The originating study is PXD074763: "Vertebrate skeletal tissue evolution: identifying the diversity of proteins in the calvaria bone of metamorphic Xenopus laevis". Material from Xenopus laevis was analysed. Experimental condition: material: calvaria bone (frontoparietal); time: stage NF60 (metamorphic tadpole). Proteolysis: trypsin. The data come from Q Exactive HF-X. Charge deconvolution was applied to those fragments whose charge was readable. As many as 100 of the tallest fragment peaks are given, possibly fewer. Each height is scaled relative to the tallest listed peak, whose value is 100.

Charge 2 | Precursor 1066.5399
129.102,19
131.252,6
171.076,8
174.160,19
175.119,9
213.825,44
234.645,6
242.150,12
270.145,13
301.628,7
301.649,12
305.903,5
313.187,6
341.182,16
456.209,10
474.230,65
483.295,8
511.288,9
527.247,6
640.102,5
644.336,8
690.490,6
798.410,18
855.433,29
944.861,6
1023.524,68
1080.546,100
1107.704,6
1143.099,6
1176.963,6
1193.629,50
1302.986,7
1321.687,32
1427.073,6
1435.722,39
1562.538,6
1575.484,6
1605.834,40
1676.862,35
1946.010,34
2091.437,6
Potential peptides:
#1 GEP[Oxidation]GVAGLNGALGPAGPGGIP[Oxidation]GER (70%)
Observed mass: 2131.065 Da
Peak labels: y12 1080.546; y11 1023.524; y4 474.230; y13 1193.629; y18 1605.834; y16 1435.722; y19 1676.862; y22 1946.010; y15 1321.687; y9 855.433; y8 798.410; internal-P[Oxidation]GVA 341.182; internal-P[Oxidation]GV 270.145; internal-AGL 242.150; b5 456.209; internal-P[Oxidation]GVAGL 511.288; y1 175.119; internal-P[Oxidation]G 171.076; y6 644.336; b6 527.247